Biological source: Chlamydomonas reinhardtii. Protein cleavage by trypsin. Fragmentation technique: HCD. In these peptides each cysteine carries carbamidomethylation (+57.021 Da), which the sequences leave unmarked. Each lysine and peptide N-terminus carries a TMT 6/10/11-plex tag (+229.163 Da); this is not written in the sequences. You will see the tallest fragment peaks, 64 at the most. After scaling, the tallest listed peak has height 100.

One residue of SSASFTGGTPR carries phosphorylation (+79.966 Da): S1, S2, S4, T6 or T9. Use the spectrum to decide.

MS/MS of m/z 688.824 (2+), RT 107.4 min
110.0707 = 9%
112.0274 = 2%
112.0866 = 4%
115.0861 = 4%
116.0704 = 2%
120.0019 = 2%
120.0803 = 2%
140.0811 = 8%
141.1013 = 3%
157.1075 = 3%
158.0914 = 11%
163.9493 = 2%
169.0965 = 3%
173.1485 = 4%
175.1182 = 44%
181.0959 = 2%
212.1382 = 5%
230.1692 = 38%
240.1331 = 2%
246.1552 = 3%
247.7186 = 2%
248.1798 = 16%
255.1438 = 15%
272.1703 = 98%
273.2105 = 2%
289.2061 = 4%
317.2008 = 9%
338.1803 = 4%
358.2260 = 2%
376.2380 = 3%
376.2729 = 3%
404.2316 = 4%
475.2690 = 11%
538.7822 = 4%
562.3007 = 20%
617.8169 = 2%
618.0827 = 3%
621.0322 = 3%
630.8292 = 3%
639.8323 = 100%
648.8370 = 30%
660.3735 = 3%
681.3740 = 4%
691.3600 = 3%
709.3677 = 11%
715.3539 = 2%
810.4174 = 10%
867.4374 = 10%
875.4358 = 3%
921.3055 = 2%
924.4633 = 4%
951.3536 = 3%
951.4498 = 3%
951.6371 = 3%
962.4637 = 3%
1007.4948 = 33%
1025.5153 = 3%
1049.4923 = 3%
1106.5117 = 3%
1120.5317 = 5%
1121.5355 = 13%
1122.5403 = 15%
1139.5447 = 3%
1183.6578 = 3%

The peptide is SSASFTGGT[+79.9663]PR; the site is T9. The observation of b6 at 810.4174, b7 at 867.4374 and b8 at 924.4633 is consistent with T9 and inconsistent with T6. Checked against b4 at 562.3007, b5 at 709.3677 and b6 at 810.4174: T9 fits, no fit for S4. What is seen for b3 at 475.2690, b4 at 562.3007 and b5 at 709.3677 fits T9 and does not fit S2.

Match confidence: 0.99
Annotated peaks:
| m/z | ion |
|---|---|
| 639.83 | prec-H3PO4++ |
| 272.17 | y2 |
| 175.12 | y1 |
| 230.17 | intact tag |
| 1007.49 | b9-H3PO4 |
| 562.30 | b4 |
| 255.14 | y2-NH3 |
| 709.37 | b5 |
| 158.09 | y1-NH3 |
| 475.27 | b3 |
| 810.42 | b6 |
| 867.44 | b7 |
| 317.20 | b1 |
| 112.09 | immonium R-NH3 |
| 289.21 | a1 |
| 924.46 | b8 |
| 404.23 | b2 |
| 681.37 | a5 |
| 875.44 | y9-H3PO4 |
| 962.46 | y10-H3PO4 |
| 376.24 | a2 |
| 157.11 | y1-H2O |
| 691.36 | b5-H2O |
| 120.08 | immonium F |